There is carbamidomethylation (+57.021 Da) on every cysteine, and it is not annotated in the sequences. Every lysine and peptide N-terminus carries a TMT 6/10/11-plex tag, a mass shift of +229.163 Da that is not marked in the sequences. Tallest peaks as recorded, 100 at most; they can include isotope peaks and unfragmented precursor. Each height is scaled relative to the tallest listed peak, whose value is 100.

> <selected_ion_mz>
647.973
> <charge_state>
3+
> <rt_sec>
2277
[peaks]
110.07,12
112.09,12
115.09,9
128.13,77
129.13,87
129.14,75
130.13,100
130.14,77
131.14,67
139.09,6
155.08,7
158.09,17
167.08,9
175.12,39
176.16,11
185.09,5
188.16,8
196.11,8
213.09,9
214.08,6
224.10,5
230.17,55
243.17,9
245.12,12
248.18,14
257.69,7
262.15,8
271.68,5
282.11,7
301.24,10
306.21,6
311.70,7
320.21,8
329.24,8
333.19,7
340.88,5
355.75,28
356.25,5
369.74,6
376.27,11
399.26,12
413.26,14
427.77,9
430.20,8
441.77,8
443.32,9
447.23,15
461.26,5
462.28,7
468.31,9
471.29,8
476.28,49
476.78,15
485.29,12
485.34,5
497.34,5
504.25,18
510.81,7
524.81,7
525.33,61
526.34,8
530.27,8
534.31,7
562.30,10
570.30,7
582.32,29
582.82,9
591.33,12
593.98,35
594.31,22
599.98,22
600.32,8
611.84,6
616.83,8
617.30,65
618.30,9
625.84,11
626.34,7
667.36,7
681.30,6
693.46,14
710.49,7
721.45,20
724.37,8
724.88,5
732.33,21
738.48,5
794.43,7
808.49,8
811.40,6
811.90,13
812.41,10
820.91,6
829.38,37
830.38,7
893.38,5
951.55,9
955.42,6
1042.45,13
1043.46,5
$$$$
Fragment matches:
ion	m/z
y(1) +R	175.12
y(2) +S	262.15
y(3) +A	333.19
y(4) +N	447.23
y(6) +SM[Oxidation]	681.30
y(8) +PD	893.38
b(1) +V	329.24
b(2) +R	485.34
b(2)²⁺	243.17
b(3)²⁺ +G	271.68
b(4)²⁺ +P	320.21
b(5) +V	738.48
b(5)²⁺	369.74
b(6)²⁺ +S	413.26
b(7)²⁺ +G	441.77
y(1)-NH3	158.09
y(2)-NH3	245.12
y(4)-NH3	430.20
y(5)-CH4SO	530.27
y(6)-CH4SO	617.30
y(7)-CH4SO	732.33
y(8)-CH4SO	829.38
b(2)-NH3	468.31
b(3)-NH3	525.33
b(4)-NH3²⁺	311.70
b(5)-NH3	721.45
b(6)-NH3	808.49
b(8)-H3PO4	951.55
b(8)-H3PO4²⁺	476.28
b(9)-H3PO4²⁺	524.81
b(10)-H3PO4²⁺	582.32
b(11)-H3PO4²⁺	625.84
a(1)	301.24
a(5)	710.49
imm. R-NH3	112.09
whole tag	230.17
tag reporter	128.13
tag reporter	129.13
tag reporter	129.14
tag reporter	130.13
tag reporter	130.14
tag reporter	131.14
b(8)-H3PO4²⁺ iso1	476.78
b(3)-NH3 iso1	526.34
b(10)-H3PO4²⁺ iso1	582.82
y(6)-CH4SO iso1	618.30
b(11)-H3PO4²⁺ iso1	626.34
y(8)-CH4SO iso1	830.38
Likeliest peptide: VRGPVSGS[Phospho]PDSM[Oxidation]NASR, 0.99
Modifications: phosphorylation on S8 and oxidation on M12 | Taxon: Homo sapiens | Precursor neutral mass: 1940.897 Da | Order not fixed by the main ion series: P9-D10, S11-M12

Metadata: The sample was sourced from Homo sapiens. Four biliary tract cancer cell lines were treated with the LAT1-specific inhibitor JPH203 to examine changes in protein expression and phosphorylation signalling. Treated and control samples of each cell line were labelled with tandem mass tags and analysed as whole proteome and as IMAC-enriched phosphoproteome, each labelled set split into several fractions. The sample: strain: KKU-100; material: biliary tract cancer cells; extract: IMAC phosphopeptide enrichment. Digestion protease: trypsin. What were the spectra measured on? Q Exactive.